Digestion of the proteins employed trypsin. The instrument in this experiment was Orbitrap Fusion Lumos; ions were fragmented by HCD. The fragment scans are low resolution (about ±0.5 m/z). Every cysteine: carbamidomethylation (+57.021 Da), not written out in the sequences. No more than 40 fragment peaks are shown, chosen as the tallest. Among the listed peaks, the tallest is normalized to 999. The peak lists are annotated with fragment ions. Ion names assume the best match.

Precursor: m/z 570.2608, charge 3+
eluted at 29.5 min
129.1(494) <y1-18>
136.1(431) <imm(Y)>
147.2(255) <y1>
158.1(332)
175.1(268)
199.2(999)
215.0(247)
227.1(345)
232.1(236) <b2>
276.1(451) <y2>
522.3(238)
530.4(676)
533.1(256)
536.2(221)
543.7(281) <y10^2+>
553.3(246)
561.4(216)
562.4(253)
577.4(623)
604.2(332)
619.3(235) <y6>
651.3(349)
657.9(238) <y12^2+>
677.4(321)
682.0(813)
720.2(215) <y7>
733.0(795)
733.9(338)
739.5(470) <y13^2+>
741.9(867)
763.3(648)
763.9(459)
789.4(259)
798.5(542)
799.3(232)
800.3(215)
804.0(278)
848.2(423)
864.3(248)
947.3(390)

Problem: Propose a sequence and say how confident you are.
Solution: ACYDLTQHTNATGEK
Est. probability: 0.99

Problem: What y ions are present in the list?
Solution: y1, y2, y6, y7, y10, y12 and y13.

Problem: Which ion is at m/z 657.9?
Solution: What appears at m/z 657.9 is y12^2+, namely the last 12 residues (DLTQHTNATGEK), charge 2+.

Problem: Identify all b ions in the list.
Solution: b2.